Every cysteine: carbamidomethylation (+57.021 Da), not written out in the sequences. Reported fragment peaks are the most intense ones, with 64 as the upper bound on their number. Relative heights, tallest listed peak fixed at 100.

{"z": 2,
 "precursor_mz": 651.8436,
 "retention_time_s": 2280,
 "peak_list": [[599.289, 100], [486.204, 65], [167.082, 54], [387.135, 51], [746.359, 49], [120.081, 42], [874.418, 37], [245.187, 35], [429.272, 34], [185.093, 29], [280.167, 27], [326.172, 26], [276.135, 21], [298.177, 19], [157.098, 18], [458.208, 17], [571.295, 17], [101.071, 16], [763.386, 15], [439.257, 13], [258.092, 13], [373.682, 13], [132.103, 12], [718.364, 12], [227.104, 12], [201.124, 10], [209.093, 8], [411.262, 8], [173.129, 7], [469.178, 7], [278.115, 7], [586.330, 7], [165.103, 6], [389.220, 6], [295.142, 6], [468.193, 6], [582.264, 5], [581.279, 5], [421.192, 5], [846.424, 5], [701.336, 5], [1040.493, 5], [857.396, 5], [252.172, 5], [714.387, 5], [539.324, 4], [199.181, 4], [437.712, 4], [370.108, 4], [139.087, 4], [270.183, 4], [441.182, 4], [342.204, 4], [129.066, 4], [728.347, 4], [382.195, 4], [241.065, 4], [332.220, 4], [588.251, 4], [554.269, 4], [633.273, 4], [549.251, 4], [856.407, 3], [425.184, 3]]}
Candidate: CPEVLFQPSLI
Probability: 99%
Molecular formula: C60H95N13O17S
Monoisotopic mass: 1301.6690 Da
Bond coverage: 9 of 10
Precursor neutral mass: 1301.673 Da
Annotation:
132.103  y1
245.187  y2
332.220  y3
429.272  y4
258.092  b2
387.135  b3
486.204  b4
599.289  b5
746.359  b6
874.418  b7
411.262  y4-H2O
539.324  y5-H2O
468.193  b4-H2O
581.279  b5-H2O
728.347  b6-H2O
856.407  b7-H2O
857.396  b7-NH3
1040.493  b9-H2O
458.208  a4
571.295  a5
718.364  a6
846.424  a7
157.098  internal-PS-CO
167.082  internal-PS-H2O
173.129  internal-SL-CO
185.093  internal-PS
201.124  internal-SL
209.093  internal-PE-H2O
227.104  internal-PE
276.135  internal-FQ
280.167  internal-PSL-H2O
298.177  internal-PSL
326.172  internal-PEV
342.204  internal-EVL
389.220  internal-LFQ
439.257  internal-PEVL
586.330  internal-PEVLF
714.387  internal-PEVLFQ
101.071  immonium Q
120.081  immonium F

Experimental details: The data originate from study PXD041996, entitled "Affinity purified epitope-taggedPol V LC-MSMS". Sample species: Arabidopsis thaliana. Recorded for this sample: strain: T87 cell line; material: cultured cells; genotype: stably expressing 3xFLAG-10xHis-NRPE1 and GFP; extract: anti-FLAG affinity purified Pol V complex; medium: JPL3 medium. Digest: trypsin. How were the spectra acquired? On Q Exactive, using HCD.